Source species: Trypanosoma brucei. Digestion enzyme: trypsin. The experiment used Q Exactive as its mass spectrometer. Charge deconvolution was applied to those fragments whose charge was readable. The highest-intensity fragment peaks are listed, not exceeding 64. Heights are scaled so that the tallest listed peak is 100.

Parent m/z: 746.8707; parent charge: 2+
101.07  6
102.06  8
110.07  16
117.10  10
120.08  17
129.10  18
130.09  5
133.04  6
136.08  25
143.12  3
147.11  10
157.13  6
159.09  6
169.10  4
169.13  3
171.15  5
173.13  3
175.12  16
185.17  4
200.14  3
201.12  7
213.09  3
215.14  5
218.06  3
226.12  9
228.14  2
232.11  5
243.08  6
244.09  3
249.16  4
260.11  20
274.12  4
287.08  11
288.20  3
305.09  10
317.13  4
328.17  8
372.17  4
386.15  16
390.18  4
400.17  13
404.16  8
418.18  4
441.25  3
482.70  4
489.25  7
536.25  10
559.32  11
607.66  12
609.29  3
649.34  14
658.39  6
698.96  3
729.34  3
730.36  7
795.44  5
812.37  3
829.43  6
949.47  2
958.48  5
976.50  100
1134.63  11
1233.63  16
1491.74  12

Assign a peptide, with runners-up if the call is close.
VC(cam)GSIPMVLC(cam)QTK - very high, 99%

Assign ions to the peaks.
{"y1+": 147.11, "y4+": 536.25, "y5+": 649.34, "y8+": 976.50, "y11+": 1233.63, "b2+": 260.11, "b3+": 317.13, "b4+": 404.16, "y1-H2O+": 129.10, "y1-NH3+": 130.09, "y8-H2O+": 958.48, "b4-H2O+": 386.15, "a2+": 232.11, "int(C(cam)GS-H2O)": 287.08, "int(C(cam)GS)": 305.09, "int(PMV)": 328.17, "int(C(cam)GSI)": 418.18, "int(IPMV)": 441.25, "int(PMVLC(cam)Q)": 729.34, "imm. Q": 101.07, "imm. C(cam)": 133.04}

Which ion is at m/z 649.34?
m/z: 649.34 | Ion: y5+ | Description: the last 5 residues (LCQTK), charge 1+

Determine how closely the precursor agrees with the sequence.
Calculated m/z 746.8697 implies an error of +1.4 ppm.